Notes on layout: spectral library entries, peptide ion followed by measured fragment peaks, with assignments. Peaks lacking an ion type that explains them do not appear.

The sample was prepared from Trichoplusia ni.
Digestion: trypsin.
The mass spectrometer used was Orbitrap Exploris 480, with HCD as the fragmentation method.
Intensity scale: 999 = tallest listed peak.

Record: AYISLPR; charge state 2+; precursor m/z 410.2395
[136.077, 885] imm(Y)
[158.094, 18] y1-NH3
[173.130, 27] int IS-CO
[175.120, 95] y1
[201.125, 32] int IS
[207.114, 845] a2
[235.109, 259] b2
[254.163, 11] y2-H2O
[255.147, 302] y2-NH3
[272.173, 128] y2
[368.231, 22] y3-NH3
[385.258, 93] y3
[472.291, 936] y4
[567.365, 31] y5-H2O
[568.353, 15] y5-NH3
[585.376, 999] y5
[748.440, 55] y6
ID confidence: 99%

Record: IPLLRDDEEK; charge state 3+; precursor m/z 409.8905
[129.104, 425] y1-H2O
[130.087, 345] y1-NH3
[147.114, 668] y1
[183.151, 310] a2
[258.147, 236] y2-H2O
[276.158, 297] y2
[372.201, 347] y9+++
[372.533, 477] y9+++ iso1
[405.200, 155] y3
[452.726, 355] y7++
[509.269, 497] y8++
[557.793, 999] y9++
[710.390, 277] int PLLRDD
[904.442, 180] y7
ID confidence: 99%

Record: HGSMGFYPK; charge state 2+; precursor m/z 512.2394
[120.082, 103] imm(F)
[129.103, 265] y1-H2O
[130.087, 51] y1-NH3
[136.077, 456] imm(Y)
[147.114, 246] y1
[167.094, 64] a2
[195.089, 301] b2
[226.156, 218] y2-H2O
[227.140, 24] y2-NH3
[233.129, 14] int YP-CO
[244.167, 999] y2
[261.124, 14] int YP
[264.111, 13] b3-H2O
[276.103, 24] int GSM
[282.121, 65] b3
[333.124, 22] int GSMG
[336.139, 17] int MGF
[368.163, 13] int GFY
[385.166, 14] a4
[395.150, 12] b4-H2O
[407.231, 114] y3
[413.161, 36] b4
[423.172, 24] int SMGF
[452.170, 28] b5-H2O
[470.184, 157] b5
[503.236, 38] precursor-H2O++
[589.259, 175] a6
[599.243, 101] b6-H2O
[611.321, 22] y5
[617.254, 496] b6
[742.365, 26] y6
[752.323, 287] a7
[762.307, 81] b7-H2O
[780.319, 327] b7
[829.395, 50] y7
[886.418, 191] y8
ID confidence: 99%